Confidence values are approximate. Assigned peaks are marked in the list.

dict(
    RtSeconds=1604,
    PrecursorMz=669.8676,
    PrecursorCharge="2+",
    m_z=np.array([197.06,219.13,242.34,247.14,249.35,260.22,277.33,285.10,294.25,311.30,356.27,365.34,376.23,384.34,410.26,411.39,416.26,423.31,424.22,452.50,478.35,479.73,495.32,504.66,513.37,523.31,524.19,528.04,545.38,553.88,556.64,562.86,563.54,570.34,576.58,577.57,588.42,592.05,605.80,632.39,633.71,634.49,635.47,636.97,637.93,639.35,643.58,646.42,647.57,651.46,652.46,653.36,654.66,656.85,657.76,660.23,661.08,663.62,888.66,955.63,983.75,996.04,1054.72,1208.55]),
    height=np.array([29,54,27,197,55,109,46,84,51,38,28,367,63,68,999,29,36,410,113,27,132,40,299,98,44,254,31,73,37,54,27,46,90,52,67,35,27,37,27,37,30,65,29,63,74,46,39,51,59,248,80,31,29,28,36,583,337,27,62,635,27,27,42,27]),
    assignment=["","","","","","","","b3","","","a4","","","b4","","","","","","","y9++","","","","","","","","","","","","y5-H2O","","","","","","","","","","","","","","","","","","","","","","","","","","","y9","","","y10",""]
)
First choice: GQVVPGYGHGVLR (0.90)
Calculated monoisotopic mass: 1337.7204 Da; Precursor error: +0.2 ppm; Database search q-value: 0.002

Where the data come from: Sample conditions: organism: Glycine max. Cleavage enzyme: trypsin. Tandem mass spectra were obtained on LTQ Orbitrap. Fragment masses are of low resolution, good to about 0.5 m/z.